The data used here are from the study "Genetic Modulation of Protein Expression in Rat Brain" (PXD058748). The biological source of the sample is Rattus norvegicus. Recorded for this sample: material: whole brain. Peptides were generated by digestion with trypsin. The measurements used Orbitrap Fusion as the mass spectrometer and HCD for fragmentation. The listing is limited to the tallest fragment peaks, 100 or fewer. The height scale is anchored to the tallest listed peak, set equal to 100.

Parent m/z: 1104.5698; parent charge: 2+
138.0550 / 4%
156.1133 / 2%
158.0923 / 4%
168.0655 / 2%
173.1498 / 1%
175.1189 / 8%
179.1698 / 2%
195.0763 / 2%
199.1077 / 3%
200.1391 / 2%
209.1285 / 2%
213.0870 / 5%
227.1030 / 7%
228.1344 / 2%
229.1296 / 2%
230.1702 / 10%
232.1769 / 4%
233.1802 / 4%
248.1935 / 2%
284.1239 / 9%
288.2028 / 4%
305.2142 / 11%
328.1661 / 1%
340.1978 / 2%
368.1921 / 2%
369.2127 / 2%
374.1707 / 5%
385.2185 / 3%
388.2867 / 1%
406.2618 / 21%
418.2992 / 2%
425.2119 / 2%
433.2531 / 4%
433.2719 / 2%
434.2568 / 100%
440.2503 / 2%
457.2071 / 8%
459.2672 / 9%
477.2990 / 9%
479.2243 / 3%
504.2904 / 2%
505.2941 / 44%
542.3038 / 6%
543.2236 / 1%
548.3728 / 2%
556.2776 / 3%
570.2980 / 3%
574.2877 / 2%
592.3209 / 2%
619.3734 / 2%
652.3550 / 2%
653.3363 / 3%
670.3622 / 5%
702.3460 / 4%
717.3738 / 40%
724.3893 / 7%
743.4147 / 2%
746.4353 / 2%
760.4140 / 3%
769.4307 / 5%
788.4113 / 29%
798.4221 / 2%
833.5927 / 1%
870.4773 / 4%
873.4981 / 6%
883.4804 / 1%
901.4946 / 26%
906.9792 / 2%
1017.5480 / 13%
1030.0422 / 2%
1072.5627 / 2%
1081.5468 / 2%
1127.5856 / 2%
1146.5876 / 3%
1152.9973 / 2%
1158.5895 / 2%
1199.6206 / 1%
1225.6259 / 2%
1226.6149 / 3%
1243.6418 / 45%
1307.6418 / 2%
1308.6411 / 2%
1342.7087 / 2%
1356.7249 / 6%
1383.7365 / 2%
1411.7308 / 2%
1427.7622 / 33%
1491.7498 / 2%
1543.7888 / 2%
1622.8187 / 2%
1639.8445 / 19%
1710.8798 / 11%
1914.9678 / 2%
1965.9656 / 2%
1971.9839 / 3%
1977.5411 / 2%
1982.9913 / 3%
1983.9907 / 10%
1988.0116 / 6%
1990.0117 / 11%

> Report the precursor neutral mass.
2207.125 Da, i.e. (m/z − 1.00728) × 2.

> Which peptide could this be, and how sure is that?
(+304.21)-EAPDALPEFTVQM(+15.99)GNLR - 99%

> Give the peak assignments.
158.0923 -> y1-NH3, 175.1189 -> y1, 199.1077 -> PE-CO internal, 200.1391 -> VQ-CO internal, 213.0870 -> PD internal, 227.1030 -> PE internal, 228.1344 -> VQ internal, 284.1239 -> APD internal, 288.2028 -> y2, 305.2142 -> intact tag, 374.1707 -> PEF internal, 385.2185 -> y3-NH3, 406.2618 -> a1, 434.2568 -> b1, 459.2672 -> y4, 477.2990 -> a2, 505.2941 -> b2, 542.3038 -> y5-CH4SO, 574.2877 -> PEFTV internal, 670.3622 -> y6-CH4SO, 702.3460 -> y12-NH3²⁺, 717.3738 -> b4, 760.4140 -> a5, 769.4307 -> y7-CH4SO, 788.4113 -> b5, 870.4773 -> y8-CH4SO, 873.4981 -> a6, 883.4804 -> b6-H2O, 901.4946 -> b6, 1017.5480 -> y9-CH4SO, 1072.5627 -> parent-CH4SO²⁺, 1081.5468 -> y9, 1127.5856 -> b8, 1146.5876 -> y10-CH4SO, 1243.6418 -> y11-CH4SO, 1307.6418 -> y11, 1308.6411 -> y11+i, 1356.7249 -> y12-CH4SO, 1427.7622 -> y13-CH4SO, 1491.7498 -> y13, 1639.8445 -> y15-CH4SO, 1710.8798 -> y16-CH4SO

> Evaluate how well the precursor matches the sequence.
Compared with the calculated m/z (1104.5681), the error amounts to +1.5 ppm.

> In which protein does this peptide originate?
Plexin-B1 (Plxnb1, D3ZDX5), residues 1439 to 1455.

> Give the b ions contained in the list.
b1, b2, b4, b5, b6 and b8.